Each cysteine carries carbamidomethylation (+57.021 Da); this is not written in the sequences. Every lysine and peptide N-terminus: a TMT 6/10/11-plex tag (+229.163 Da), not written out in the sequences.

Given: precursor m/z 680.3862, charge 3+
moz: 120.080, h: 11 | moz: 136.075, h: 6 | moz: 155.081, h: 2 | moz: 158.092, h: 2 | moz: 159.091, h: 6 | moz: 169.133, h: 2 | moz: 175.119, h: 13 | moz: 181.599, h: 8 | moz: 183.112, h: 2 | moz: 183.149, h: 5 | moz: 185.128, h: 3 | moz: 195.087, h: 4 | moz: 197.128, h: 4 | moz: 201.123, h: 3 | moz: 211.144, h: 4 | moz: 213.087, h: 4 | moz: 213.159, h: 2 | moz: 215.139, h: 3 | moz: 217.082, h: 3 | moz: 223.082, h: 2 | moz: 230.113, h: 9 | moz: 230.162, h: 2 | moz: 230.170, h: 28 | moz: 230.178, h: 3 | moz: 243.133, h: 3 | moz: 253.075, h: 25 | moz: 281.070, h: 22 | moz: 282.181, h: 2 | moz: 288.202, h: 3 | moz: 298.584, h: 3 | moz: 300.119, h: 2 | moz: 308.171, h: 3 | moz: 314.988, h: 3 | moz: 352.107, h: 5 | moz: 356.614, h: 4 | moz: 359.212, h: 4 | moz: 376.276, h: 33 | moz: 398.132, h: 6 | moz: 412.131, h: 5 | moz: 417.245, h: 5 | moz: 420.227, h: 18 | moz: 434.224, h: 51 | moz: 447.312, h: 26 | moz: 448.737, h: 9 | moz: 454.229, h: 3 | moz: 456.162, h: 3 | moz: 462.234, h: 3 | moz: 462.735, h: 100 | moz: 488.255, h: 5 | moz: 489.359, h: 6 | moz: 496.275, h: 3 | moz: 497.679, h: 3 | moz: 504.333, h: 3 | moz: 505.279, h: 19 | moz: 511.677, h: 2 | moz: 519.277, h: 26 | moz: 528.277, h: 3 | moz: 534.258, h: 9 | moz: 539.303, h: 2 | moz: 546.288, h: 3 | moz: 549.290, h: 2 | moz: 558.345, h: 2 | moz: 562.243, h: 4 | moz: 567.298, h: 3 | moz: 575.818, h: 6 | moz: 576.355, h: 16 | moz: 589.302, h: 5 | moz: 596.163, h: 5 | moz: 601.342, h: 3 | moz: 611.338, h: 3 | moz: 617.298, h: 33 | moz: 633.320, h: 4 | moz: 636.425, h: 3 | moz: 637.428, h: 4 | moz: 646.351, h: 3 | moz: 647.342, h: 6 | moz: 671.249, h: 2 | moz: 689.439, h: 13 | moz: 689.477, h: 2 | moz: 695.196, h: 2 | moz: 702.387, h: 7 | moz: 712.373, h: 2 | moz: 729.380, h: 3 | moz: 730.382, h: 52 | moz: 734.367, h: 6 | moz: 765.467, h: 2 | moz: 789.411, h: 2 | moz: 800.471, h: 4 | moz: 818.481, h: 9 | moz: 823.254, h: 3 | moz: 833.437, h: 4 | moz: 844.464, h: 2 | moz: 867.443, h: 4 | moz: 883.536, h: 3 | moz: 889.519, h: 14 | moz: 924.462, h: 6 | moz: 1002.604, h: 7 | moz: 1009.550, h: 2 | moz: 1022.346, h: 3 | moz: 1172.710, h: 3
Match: EEELHGILAELEAK, secure, 99%
Molecular formula: C85[13C]8H153N19[15N]2O29; Monoisotopic mass: 2038.1352 Da; Share of listed intensity explained: 58%; Backbone bonds with an ion: 13 of 13; Source protein: E3 ubiquitin-protein ligase LRSAM1 (Lrsam1, A0A8I6AEY5); Residues: 526-539; Organism: Rattus norvegicus; Order taken from the database: none
Fragment matches:
m/z 376.276: y1
m/z 447.312: y2
m/z 576.355: y3
m/z 689.439: y4
m/z 818.481: y5
m/z 889.519: y6
m/z 1002.604: y7
m/z 558.345: y8^2
m/z 1172.710: y9
m/z 359.212: b1
m/z 488.255: b2
m/z 617.298: b3
m/z 730.382: b4
m/z 867.443: b5
m/z 434.224: b5^2
m/z 924.462: b6
m/z 462.735: b6^2
m/z 519.277: b7^2
m/z 575.818: b8^2
m/z 611.338: b9^2
m/z 800.471: y5-18
m/z 712.373: b4-18
m/z 589.302: a3
m/z 702.387: a4
m/z 185.128: internal LA
m/z 195.087: internal HG
m/z 215.139: internal EL-28
m/z 243.133: internal EL
m/z 308.171: internal LHG
m/z 230.170: cleaved tag

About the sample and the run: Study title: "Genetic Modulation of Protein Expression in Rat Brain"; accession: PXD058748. Organism: Rattus norvegicus. Sample details: material: whole brain. Cleaved with trypsin. The measurements used Orbitrap Fusion as the mass spectrometer and HCD for fragmentation.